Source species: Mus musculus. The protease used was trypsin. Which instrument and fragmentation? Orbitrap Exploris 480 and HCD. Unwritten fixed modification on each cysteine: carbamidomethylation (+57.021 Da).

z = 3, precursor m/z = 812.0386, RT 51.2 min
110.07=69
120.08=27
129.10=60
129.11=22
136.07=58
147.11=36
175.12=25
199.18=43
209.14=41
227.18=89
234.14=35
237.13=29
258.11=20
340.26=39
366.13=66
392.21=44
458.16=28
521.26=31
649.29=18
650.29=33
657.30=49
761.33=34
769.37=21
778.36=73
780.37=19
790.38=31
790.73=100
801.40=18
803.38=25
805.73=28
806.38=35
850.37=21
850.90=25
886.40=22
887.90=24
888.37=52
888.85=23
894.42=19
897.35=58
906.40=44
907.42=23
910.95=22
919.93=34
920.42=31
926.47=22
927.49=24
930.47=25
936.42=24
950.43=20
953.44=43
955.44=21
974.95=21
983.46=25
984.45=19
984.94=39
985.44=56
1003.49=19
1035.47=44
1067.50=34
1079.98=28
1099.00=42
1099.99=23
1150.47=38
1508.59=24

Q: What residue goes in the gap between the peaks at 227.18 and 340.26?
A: The interval measures 113.08 and matches leucine or isoleucine (L/I), residue mass 113.08.

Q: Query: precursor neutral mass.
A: Evaluating 3 × (m/z − 1.00728) gives 2433.094 Da.

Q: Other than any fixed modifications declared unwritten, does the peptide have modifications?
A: None.

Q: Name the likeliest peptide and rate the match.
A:
1) ILLVDSPGMGDGEDEQQEEGTSK 0.99

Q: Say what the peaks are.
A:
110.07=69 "unassigned"
120.08=27 "unassigned"
129.10=60 "y1-H2O"
129.11=22 "unassigned"
136.07=58 "unassigned"
147.11=36 "y1"
175.12=25 "unassigned"
199.18=43 "a2"
209.14=41 "unassigned"
227.18=89 "b2"
234.14=35 "y2"
237.13=29 "unassigned"
258.11=20 "unassigned"
340.26=39 "b3"
366.13=66 "unassigned"
392.21=44 "y4"
458.16=28 "int. PGMGD"
521.26=31 "y5"
649.29=18 "unassigned"
650.29=33 "y6"
657.30=49 "unassigned"
761.33=34 "y7-NH3"
769.37=21 "unassigned"
778.36=73 "y7"
780.37=19 "unassigned"
790.38=31 "unassigned"
790.73=100 "unassigned"
801.40=18 "unassigned"
803.38=25 "unassigned"
805.73=28 "unassigned"
806.38=35 "unassigned"
850.37=21 "unassigned"
850.90=25 "unassigned"
886.40=22 "unassigned"
887.90=24 "unassigned"
888.37=52 "y17-H2O++"
888.85=23 "y17-NH3++"
894.42=19 "unassigned"
897.35=58 "y17++"
906.40=44 "y8"
907.42=23 "unassigned"
910.95=22 "unassigned"
919.93=34 "unassigned"
920.42=31 "unassigned"
926.47=22 "unassigned"
927.49=24 "unassigned"
930.47=25 "unassigned"
936.42=24 "unassigned"
950.43=20 "unassigned"
953.44=43 "unassigned"
955.44=21 "unassigned"
974.95=21 "unassigned"
983.46=25 "unassigned"
984.45=19 "unassigned"
984.94=39 "unassigned"
985.44=56 "unassigned"
1003.49=19 "unassigned"
1035.47=44 "y9"
1067.50=34 "unassigned"
1079.98=28 "unassigned"
1099.00=42 "unassigned"
1099.99=23 "unassigned"
1150.47=38 "y10"
1508.59=24 "y14"

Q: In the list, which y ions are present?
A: y1, y2, y4, y5, y6, y7, y8, y9, y10, y14 and y17.